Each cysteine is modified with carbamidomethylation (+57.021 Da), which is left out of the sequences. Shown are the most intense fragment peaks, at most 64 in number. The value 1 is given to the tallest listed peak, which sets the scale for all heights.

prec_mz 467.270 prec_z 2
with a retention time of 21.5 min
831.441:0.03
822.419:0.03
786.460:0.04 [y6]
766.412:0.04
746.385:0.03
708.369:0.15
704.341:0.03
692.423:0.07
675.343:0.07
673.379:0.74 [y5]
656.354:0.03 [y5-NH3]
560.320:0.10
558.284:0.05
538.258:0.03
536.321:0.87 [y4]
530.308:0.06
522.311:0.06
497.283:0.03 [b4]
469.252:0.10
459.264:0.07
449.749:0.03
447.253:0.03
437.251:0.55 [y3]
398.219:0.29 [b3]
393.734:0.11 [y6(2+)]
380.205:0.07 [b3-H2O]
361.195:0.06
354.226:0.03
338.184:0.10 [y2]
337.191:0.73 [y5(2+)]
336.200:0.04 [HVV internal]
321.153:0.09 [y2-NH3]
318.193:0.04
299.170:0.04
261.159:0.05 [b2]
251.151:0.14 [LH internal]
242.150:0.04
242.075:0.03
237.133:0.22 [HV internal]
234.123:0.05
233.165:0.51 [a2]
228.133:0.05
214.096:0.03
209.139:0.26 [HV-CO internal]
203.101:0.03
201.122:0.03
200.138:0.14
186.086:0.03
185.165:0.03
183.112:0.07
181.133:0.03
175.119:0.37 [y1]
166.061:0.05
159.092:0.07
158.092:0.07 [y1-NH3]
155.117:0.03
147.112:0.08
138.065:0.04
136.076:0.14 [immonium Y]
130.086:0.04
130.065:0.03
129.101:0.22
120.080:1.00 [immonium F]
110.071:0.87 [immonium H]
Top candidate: FLHVVYR
Match confidence: 0.99
Formula: C46H68N12O9
Precursor neutral mass: 932.525 Da
Residues whose order the peaks leave open: none

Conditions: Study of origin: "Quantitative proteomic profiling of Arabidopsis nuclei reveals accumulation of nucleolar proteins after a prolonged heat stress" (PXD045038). Source species: Arabidopsis thaliana. Recorded for this sample: strain: Col-0; material: seedling nuclei; time: 15-day-old seedlings; medium: MS medium with 1% sucrose; extract: nuclear protein extract. Proteolysis was carried out with trypsin. Instrument = Q Exactive Plus.